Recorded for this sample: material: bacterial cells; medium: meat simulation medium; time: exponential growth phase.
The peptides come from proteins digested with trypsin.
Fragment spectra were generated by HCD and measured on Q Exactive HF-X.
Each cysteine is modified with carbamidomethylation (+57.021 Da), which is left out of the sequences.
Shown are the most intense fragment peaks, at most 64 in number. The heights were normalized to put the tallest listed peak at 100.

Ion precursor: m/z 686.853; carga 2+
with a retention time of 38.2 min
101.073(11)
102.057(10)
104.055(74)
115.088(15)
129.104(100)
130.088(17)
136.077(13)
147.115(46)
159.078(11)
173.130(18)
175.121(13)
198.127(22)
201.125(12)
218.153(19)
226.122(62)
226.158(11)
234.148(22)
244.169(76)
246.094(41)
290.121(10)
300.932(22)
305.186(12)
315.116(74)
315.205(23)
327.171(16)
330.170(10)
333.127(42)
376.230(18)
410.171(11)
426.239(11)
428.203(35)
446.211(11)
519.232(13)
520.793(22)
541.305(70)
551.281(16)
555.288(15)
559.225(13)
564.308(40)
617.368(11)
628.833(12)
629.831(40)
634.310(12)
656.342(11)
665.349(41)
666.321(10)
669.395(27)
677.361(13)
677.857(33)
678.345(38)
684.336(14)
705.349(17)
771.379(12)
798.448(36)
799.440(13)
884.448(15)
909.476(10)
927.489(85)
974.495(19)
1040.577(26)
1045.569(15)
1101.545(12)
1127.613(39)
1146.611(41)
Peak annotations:
147.115	y1 +K
244.169	y2 +P
315.205	y3 +A
541.305	y5 +PE
669.395	y6 +K
798.448	y7 +E
927.489	y8 +E
1040.577	y9 +I
520.793	y9^2
1127.613	y10 +S
564.308	y10^2
629.831	y11^2 +M
246.094	b2 +[Carbamyl]-AM
333.127	b3 +S
446.211	b4 +I
129.104	y1-18
130.088	y1-17
226.158	y2-18
426.239	y4-18
909.476	y8-18
315.116	b3-18
428.203	b4-18
678.345	precursor-17^2
173.130	int(SI-28)
201.125	int(SI)
330.170	int(SIE)
102.057	Imm-E
104.055	Imm-M
ID: [Carbamyl]-AMSIEEKPEAPK (good, 90%)
Backbone bonds with an ion: 10 of 11
Protein match: Glucose-1-phosphate thymidylyltransferase (rfbA, A0A2R7ZXY9)
Residues: 154-165
Organism: Carnobacterium divergens